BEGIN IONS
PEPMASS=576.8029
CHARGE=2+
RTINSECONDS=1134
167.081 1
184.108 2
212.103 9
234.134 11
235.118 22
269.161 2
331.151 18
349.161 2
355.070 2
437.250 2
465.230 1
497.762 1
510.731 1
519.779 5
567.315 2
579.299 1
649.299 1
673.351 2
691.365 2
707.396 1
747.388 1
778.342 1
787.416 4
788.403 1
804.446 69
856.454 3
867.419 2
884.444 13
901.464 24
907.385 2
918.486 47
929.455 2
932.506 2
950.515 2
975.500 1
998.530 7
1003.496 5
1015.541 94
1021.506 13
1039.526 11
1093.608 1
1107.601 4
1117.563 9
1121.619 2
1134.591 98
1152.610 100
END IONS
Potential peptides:
- HPNPNRPAHL, probability 99%
Mass error: -3.1 ppm; Explained intensity: 55%; Source protein: Apoptosis-resistant E3 ubiquitin protein ligase 1 (AREL1, O15033); Residues: 538-547; Species: Homo sapiens; Precursor neutral mass: 1151.591 Da; Residues whose order the peaks leave open: N5-R6, P7-A8
Marked peaks:
y9 1015.541
y7 804.446
y8 918.486
y8-NH3 901.464
b2 235.118
b3-H2O 331.151
b9 1021.506
b8 884.444
int PN 212.103
b9-H2O 1003.496
y7-NH3 787.416
a8 856.454
y4 437.250
int PNRPAH 673.351
b8-NH3 867.419
int PN-CO 184.108
y2 269.161
b3 349.161
int PNPNR 579.299
y6 707.396

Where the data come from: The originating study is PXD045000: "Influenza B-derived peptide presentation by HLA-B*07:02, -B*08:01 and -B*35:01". The analysed material came from Homo sapiens. These are peptides measured without any protease digest. The instrument used was Q Exactive.